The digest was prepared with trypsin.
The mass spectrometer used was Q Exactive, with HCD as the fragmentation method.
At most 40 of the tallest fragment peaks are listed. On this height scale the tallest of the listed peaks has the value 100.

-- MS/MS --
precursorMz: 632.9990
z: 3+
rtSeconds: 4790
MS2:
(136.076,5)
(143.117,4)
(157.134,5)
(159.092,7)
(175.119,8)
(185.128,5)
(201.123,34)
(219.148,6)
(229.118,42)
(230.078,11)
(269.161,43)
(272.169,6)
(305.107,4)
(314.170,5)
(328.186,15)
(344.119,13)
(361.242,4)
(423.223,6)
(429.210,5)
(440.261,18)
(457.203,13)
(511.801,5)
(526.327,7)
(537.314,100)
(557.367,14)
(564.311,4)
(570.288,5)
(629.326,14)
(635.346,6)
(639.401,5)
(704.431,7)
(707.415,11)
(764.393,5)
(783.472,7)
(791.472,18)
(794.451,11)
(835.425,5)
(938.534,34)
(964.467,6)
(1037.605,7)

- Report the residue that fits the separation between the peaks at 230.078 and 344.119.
  Spacing 114.041 -> asparagine (N), residue mass 114.043.

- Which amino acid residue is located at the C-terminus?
  The residue is arginine (R).

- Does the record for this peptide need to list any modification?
  No reportable modification.

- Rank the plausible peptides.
  DNNLLGTFDLSGIPPAPR 0.99

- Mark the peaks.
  {"537.314": "y5", "269.161": "y5++", "201.123": "LS internal", "440.261": "y4", "457.203": "b4", "344.119": "b3", "794.451": "y8", "707.415": "y7", "230.078": "b2", "175.119": "y1", "272.169": "y2", "570.288": "b5", "429.210": "a4"}
Probably co-isolated: DLVFSFPVTIK (2+), giving b2 229.118, b3 328.186, y3 361.242, y5 557.367, y6 704.431, y8 938.534, y9 1037.605